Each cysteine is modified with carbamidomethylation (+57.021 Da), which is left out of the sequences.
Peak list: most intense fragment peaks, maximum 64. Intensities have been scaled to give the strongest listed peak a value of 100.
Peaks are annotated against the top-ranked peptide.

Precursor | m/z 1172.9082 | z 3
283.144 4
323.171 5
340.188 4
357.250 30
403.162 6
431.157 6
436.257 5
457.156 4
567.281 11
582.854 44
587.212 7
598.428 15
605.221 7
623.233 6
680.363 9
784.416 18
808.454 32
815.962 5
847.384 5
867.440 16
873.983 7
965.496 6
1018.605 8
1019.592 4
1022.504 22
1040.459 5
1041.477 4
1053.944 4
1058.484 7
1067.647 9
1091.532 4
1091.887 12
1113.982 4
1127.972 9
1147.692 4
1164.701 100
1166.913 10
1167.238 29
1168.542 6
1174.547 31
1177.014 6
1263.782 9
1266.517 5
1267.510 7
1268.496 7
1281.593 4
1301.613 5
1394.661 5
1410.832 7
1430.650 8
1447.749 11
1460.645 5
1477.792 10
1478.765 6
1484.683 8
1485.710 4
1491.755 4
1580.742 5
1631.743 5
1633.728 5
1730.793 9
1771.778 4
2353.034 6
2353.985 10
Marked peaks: 357.250 is y3, 598.428 is y5, 1067.647 is y9, 1164.701 is y10, 582.854 is y10++, 1263.782 is y11, 1410.832 is y12, 815.962 is y14++, 1447.749 is y25++, 623.233 is b6, 1058.484 is b10, 1301.613 is b12, 1430.650 is b13, 1771.778 is b16, 1053.944 is b19++, 2353.034 is b21, 1177.014 is b21++, 1580.742 is b28++, 431.157 is b4-H2O, 605.221 is b6-H2O, 1040.459 is b10-H2O, 1166.913 is p-H2O+++, 1167.238 is p-NH3+++, 323.171 is int. PPQ, 436.257 is int. PPQI, 457.156 is int. PEDD, 567.281 is int. PPKED, 680.363 is int. PPKEDI
First choice: EN(deam)GFSSPPQIKDEPEDDGYFVPPKEDIKPLK 0.90
Chemical formula: C159H238N36O54
Error: +1.2 ppm
Bond coverage: 12 of 30
Protein: DNA topoisomerase 1 (TOP1, P11387)
Order not shown by the fragments: E1-S6, P7-I10, K11-D12, P14-D16, G18-Y19, P23-D26, I27-K28, P29-K31

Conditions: Taxon: Homo sapiens. Experimental condition: treatment: SP1 motif DNA; method: label-free; digestion: trypsin and LysC. Digestion enzyme: trypsin. Dissociation method: HCD.